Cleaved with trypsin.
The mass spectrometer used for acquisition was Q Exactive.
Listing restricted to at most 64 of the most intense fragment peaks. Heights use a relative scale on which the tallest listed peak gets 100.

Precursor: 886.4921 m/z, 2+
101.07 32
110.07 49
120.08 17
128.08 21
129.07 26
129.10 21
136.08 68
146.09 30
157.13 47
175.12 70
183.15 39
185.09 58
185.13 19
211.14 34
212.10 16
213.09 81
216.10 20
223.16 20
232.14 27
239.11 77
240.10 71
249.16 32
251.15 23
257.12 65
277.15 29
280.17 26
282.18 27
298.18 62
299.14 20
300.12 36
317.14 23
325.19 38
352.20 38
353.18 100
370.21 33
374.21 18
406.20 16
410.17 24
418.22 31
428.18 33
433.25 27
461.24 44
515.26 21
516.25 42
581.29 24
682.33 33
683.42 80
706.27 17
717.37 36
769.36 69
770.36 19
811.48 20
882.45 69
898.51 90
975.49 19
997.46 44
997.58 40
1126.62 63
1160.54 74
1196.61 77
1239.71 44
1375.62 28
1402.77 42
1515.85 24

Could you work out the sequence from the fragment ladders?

The precursor at m/z 886.4921, charge 2+, has a neutral mass of 1770.970 Da.

Start at 19.018 (water plus a proton) and follow the y series from the C-terminus:
y1 175.12: +156.10 = R
y? 683.42: +508.30 = unidentified residues
y? 811.48: +128.06 = Q
y? 898.51: +87.03 = S
y? 997.58: +99.07 = V
y? 1126.62: +129.04 = E
y? 1239.71: +113.09 = L/I
y? 1402.77: +163.06 = Y
y? 1515.85: +113.08 = L/I
MH+ minus the last y ion: 256.13 = a mass that would fit Q + Q

b series | from N-terminus | start H+ (1.007):
b2 257.12: +256.11 = a mass that would fit Q + Q
b3 370.21: +113.09 = L/I

Result: {256.11}LYLEVSQ{508.30}R, incomplete where a mass is shown. L = Leu or Ile.

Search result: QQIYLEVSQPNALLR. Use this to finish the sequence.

QQ weighs 256.117, for the gap of 256.11.
PNALL weighs 508.301, for the gap of 508.30.
The peptide's calculated mass is 1770.963 Da.

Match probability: 99%
Peak identities: 175.12 (y1), 683.42 (y6), 811.48 (y7), 898.51 (y8), 997.58 (y9), 1126.62 (y10), 1239.71 (y11), 1402.77 (y12), 1515.85 (y13), 257.12 (b2), 370.21 (b3), 239.11 (b2-H2O), 240.10 (b2-NH3), 352.20 (b3-H2O), 353.18 (b3-NH3), 515.26 (b4-H2O), 516.25 (b4-NH3), 101.07 (a1), 406.20 (int YLE), 136.08 (imm(Y))